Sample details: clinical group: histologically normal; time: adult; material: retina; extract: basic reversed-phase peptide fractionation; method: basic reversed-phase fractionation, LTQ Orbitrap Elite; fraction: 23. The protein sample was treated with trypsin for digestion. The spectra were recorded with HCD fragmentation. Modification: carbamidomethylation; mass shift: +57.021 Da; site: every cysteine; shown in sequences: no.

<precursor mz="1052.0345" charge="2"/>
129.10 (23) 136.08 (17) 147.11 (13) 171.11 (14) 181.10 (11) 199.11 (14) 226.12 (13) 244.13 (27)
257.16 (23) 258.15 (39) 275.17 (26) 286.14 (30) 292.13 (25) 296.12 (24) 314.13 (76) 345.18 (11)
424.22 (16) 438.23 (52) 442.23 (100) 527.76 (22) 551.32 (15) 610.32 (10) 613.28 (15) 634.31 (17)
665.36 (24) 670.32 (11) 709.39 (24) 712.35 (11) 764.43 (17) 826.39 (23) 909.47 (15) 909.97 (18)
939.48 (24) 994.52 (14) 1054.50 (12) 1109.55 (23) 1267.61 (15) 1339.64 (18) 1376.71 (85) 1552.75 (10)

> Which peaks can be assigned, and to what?
129.10 = y1-H2O | 136.08 = imm Y | 147.11 = y1 | 171.11 = internal GL | 181.10 = internal PT-H2O | 199.11 = internal PT | 244.13 = internal DK | 257.16 = y2-H2O | 258.15 = a3 | 275.17 = y2 | 286.14 = b3 | 292.13 = internal YQ | 296.12 = internal PTD-H2O | 314.13 = internal PTD | 345.18 = internal TDK | 438.23 = y3 | 442.23 = internal PTDK | 551.32 = y4 | 610.32 = internal PTDKPA | 613.28 = internal PAVTED | 665.36 = y5 | 670.32 = b13 2+ | 764.43 = y6 | 909.47 = y16 2+ | 909.97 = y16 2+ isotope | 994.52 = b10 | 1109.55 = y9 | 1339.64 = b13 | 1376.71 = y12 | 1552.75 = b15

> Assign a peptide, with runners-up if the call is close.
N(+0.98)GLPTDKPAVTEDVNIYQK (firm)

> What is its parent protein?
Zinc finger protein castor homolog 1 (CASZ1, Q86V15), residues 448 to 466.

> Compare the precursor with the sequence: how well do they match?
Theoretical m/z 1052.0339; mass error +0.6 ppm.

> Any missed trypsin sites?
Missed cleavages: none.

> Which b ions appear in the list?
b3, b10, b13 and b15.